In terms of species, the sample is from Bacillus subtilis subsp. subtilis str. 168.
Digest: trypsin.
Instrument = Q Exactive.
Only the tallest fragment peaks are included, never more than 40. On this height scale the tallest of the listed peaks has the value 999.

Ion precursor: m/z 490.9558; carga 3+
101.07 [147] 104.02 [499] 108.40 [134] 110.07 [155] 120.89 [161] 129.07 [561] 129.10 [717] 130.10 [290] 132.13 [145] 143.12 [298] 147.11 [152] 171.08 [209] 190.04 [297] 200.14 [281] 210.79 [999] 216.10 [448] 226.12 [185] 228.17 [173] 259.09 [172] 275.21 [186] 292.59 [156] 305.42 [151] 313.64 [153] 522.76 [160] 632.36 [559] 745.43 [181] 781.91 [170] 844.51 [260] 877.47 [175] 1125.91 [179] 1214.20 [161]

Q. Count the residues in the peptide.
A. It contains 13 residues.

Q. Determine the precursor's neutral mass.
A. (m/z − 1.00728) × 3 = 1469.846 Da.

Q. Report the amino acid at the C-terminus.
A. K = lysine.

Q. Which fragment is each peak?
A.
- 147.11: y1+
- 275.21: y2+
- 632.36: y5+
- 745.43: y6+
- 844.51: y7+
- 216.10: b2+
- 129.10: y1-H2O+
- 101.07: imm. Q

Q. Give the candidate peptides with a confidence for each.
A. {"TNLGIQVIEEVKK": 0.99}

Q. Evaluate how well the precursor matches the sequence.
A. Calc. m/z 490.9557, error +0.2 ppm.

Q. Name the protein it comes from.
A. Sporulation initiation inhibitor protein Soj (soj, P37522), residues 190 to 202.

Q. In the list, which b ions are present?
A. b2.

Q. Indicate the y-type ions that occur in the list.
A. y1, y2, y5, y6 and y7.